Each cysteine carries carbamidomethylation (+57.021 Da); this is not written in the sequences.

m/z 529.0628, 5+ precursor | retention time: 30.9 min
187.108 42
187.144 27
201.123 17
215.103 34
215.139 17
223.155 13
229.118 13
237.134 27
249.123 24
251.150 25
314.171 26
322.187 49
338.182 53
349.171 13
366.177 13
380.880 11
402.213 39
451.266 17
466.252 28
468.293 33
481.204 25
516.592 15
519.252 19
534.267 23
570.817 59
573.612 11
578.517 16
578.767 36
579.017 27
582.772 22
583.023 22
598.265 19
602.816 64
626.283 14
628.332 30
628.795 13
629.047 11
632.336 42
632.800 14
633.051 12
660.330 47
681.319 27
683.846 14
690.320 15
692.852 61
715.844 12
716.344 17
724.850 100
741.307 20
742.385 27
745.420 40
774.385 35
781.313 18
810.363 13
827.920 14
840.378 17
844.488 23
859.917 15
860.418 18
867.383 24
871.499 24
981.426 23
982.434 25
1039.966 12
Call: ITVHLDDEGNVEDTRLHVM[+15.9949]EFR [0.90]
PTMs: oxidation on M19; Formula: C112H177N33O39S; Calculated mass: 2640.2602 Da; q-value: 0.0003; Organism: Methanothermobacter thermautotrophicus; Observed mass: 2640.278 Da
Assignments: 187.144 is a2; 215.139 is b2; 322.187 is y2; 338.182 is internal TVH; 349.171 is y5++; 366.177 is internal HLD; 402.213 is y9+++; 451.266 is b4; 481.204 is internal HLDD; 516.592 is y12+++; 534.267 is y4-CH4SO; 570.817 is y9-CH4SO++; 573.612 is y14+++; 598.265 is y4; 602.816 is y9++; 628.332 is y10-CH4SO++; 660.330 is y10++; 692.852 is y11-CH4SO++; 715.844 is y11-H2O++; 716.344 is y11-NH3++; 724.850 is y11++; 742.385 is y12-CH4SO++; 774.385 is y12++; 827.920 is y14-CH4SO++; 859.917 is y14++; 860.418 is y14++ M+1
Another precursor seems to contribute: FETDKYEFTIVDCPGHR [z=4] - 466.252 is y4; 626.283 is y5; 741.307 is y6; 840.378 is y7

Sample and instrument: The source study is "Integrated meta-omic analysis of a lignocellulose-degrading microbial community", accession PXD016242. Experimental condition: organism: SEM1b microbial consortium (Ruminiclostridium thermocellum, Coprothermobacter proteolyticus, Methanothermobacter thermautotrophicus and others); material: cells from culture; medium: spruce cellulose medium; time: 23 h. Digestion protease: trypsin. Tandem mass spectra were obtained on Q Exactive by means of HCD fragmentation.